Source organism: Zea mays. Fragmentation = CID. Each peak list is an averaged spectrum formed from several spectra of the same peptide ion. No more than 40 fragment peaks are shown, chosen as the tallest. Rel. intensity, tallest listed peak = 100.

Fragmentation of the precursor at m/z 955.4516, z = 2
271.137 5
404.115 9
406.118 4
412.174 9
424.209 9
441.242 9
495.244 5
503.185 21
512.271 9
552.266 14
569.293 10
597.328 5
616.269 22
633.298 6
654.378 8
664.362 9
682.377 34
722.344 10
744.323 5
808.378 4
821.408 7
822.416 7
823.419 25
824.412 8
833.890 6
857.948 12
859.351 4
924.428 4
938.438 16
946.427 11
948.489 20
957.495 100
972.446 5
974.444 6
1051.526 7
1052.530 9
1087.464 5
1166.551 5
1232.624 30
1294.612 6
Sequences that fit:
#1 DQC[Carbamidomethyl]VLQDIDPEELHAK: 99%
Elemental formula: C80H128N22O30S; Order not fixed by the main ion series: D1-Q2, P10-E11, E12-K16
Assignments: 404.115 = b3, 503.185 = b4, 597.328 = y5, 616.269 = b5, 744.323 = b6, 823.419 = y7, 824.412 = y7 M+1, 833.890 = y14 2+, 859.351 = b7, 938.438 = y8, 946.427 = parent-H2O 2+, 972.446 = b8, 1051.526 = y9, 1052.530 = y9 M+1, 1087.464 = b9, 1166.551 = y10, 1294.612 = y11